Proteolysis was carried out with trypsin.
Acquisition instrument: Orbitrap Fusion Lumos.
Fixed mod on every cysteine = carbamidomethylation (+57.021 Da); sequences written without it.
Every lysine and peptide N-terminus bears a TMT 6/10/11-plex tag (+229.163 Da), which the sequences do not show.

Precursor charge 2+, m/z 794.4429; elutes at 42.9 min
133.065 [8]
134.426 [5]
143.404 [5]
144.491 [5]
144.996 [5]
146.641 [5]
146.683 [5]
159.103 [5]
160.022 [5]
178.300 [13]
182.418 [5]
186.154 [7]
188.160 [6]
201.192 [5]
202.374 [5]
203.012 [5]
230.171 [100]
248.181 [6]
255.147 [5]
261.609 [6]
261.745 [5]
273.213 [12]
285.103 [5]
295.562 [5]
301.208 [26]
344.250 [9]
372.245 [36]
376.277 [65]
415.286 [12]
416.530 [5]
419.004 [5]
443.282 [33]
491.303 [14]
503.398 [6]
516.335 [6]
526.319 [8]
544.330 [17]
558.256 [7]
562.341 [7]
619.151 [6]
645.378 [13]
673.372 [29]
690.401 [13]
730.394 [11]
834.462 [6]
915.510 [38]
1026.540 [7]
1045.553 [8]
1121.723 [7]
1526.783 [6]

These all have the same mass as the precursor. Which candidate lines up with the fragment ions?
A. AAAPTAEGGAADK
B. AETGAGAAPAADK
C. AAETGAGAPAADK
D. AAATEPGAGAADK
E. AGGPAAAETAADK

D, namely AAATEPGAGAADK. In terms of matched b and y ions, the counts are 8 for A, 5 for B, 7 for C, 11 for D and 5 for E.

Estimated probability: 0.99
Peak annotations: y1 (376.277), y2 (491.303), y3 (562.341), y5 (690.401), y8 (915.510), b1 (301.208), b2 (372.245), b3 (443.282), b4 (544.330), b5 (673.372), b10 (1026.540), b4-H2O (526.319), a1 (273.213), a2 (344.250), a3 (415.286), a4 (516.335), a5 (645.378), cleaved tag (230.171)